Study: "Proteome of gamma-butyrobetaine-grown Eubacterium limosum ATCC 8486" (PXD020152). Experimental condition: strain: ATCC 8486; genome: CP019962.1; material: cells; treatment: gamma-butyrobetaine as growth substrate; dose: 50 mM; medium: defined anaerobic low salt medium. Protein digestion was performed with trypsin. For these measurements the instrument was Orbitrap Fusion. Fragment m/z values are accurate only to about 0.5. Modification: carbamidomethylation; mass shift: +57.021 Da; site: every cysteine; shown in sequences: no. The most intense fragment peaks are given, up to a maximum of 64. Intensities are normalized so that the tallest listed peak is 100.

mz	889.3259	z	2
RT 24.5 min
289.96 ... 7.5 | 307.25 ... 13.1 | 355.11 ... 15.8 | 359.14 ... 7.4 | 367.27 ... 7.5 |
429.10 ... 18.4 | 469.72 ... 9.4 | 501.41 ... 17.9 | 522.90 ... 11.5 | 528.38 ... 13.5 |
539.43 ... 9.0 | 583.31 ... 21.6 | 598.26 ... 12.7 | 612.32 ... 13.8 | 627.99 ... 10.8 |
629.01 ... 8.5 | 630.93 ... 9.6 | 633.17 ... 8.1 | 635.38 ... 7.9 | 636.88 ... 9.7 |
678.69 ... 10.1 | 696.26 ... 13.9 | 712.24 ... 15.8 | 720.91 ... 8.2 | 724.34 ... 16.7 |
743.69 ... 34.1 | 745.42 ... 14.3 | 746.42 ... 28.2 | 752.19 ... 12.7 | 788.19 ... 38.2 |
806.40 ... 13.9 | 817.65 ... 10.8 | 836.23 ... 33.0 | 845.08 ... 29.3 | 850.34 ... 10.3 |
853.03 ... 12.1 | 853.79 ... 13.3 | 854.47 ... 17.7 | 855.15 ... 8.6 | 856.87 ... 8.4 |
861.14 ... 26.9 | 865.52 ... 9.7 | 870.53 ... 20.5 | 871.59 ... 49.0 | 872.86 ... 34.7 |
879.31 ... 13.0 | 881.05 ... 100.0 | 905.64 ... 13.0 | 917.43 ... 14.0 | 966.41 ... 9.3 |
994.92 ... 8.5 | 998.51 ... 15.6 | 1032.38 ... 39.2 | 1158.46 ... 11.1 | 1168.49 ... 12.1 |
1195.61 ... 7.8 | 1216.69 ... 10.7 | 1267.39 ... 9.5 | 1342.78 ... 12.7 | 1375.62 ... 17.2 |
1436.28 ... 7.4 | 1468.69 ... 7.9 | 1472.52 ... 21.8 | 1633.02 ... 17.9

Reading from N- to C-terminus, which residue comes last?
Lysine [K].

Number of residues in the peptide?
Length: 13 residues.

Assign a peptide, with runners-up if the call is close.
CLECGCHDYFECK [very high, 99%]

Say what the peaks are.
307.25 -> y2, 583.31 -> y4, 598.26 -> b9^2, 746.42 -> y5, 917.43 -> b7, 998.51 -> y7, 1032.38 -> b8, 1158.46 -> y8, 1195.61 -> b9, 1375.62 -> y10

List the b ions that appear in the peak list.
b7, b8 and b9.

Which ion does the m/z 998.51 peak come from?
Peak m/z 998.51 -> y7: the last 7 residues (HDYFECK), charge 1+.